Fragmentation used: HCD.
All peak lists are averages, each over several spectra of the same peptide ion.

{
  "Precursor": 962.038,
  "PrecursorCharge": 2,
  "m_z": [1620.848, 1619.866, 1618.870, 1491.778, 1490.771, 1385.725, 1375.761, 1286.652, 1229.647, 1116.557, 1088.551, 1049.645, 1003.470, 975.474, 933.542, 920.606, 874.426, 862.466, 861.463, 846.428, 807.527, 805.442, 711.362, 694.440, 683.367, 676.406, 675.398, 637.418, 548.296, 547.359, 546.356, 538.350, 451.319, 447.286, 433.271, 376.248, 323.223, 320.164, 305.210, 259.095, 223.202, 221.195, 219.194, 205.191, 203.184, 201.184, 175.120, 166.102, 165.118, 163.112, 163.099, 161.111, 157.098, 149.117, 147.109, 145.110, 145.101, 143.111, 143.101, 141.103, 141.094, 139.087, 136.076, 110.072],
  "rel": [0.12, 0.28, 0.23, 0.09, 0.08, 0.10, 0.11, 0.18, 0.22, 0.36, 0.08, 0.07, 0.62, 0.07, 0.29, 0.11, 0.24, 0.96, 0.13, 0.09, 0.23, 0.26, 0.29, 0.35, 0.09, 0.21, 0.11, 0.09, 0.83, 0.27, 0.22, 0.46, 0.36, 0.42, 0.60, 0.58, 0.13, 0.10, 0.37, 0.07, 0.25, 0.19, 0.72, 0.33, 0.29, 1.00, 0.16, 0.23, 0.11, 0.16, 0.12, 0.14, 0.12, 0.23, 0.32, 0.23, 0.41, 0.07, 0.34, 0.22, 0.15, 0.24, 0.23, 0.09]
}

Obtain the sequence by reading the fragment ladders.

Neutral mass 1922.061 Da (precursor m/z 962.038, 2+).

y series | from C-terminus | start H2O + H+ (19.018):
y1 451.319: +432.301 = K(+304.21)
y2 538.350: +87.031 = S
y3 637.418: +99.068 = V
y4 694.440: +57.022 = G
y5 807.527: +113.087 = L/I
y6 920.606: +113.079 = L/I
y7 1049.645: +129.039 = E
y9 1375.761: +326.116 = maybe Y + Y
What is left from the last y ion to MH+: 547.31 = a gap consistent with D + Q, or E + N, or G + W, after taking off the terminal +304.21

b series, N-terminal residue first, counted from a proton (1.007):
b1 433.271: +432.264 = Q with the terminal +304.21
b2 548.296: +115.025 = D
b3 711.362: +163.066 = Y
b4 874.426: +163.064 = Y
b5 1003.470: +129.044 = E
b6 1116.557: +113.087 = L/I
b7 1229.647: +113.090 = L/I
b8 1286.652: +57.005 = G
b9 1385.725: +99.073 = V
How far from the last b ion to MH+ minus water? 519.33 = a gap consistent with K(+304.21) + S

The matched peptide reads [iTRAQ8plex]-QDYYEILGVSK[iTRAQ8plex] and has a calculated mass of 1922.061 Da. Telling L from I takes more than these masses.

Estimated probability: 99%
Assigned peaks: 548.296: b2+; 1003.470: b5+; 433.271: b1+; 538.350: y2+; 305.210: tag ion; 1116.557: b6+; 451.319: y1+; 694.440: y4+; 711.362: b3+; 874.426: b4+; 807.527: y5+; 136.076: immonium Y; 1229.647: b7+; 1286.652: b8+; 1375.761: y9+; 920.606: y6+; 1385.725: b9+; 683.367: a3+; 846.428: a4+; 637.418: y3+; 1088.551: a6+; 975.474: a5+; 1049.645: y7+